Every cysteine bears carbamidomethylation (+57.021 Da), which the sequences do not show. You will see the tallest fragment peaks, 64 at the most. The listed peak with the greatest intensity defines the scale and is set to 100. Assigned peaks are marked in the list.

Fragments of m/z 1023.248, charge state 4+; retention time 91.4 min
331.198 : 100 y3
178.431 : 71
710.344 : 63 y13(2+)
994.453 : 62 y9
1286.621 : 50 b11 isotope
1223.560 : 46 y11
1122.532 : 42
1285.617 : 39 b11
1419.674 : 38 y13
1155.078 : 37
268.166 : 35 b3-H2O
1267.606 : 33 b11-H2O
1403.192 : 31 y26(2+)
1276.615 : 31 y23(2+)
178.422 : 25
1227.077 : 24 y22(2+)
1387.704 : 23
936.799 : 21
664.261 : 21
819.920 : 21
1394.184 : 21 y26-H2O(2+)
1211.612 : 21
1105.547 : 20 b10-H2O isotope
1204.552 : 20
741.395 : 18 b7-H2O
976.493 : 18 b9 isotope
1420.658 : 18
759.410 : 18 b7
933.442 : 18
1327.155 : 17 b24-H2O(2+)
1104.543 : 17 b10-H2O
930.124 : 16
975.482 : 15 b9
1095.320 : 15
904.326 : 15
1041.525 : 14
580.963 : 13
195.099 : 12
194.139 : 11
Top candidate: ATLVCTITDFYPGVVTVDW(diox)KVDGTPVTQGM(ox)ETTQPSK, probability 0.35; anything else, probability 0.65

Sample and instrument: Species sampled: Homo sapiens. Sample details: material: synovial fluid, immunoprecipitated; clinical group: rheumatoid arthritis. Cleavage enzyme: trypsin. Instrument used: Orbitrap Fusion Lumos. Fragmentation used: HCD.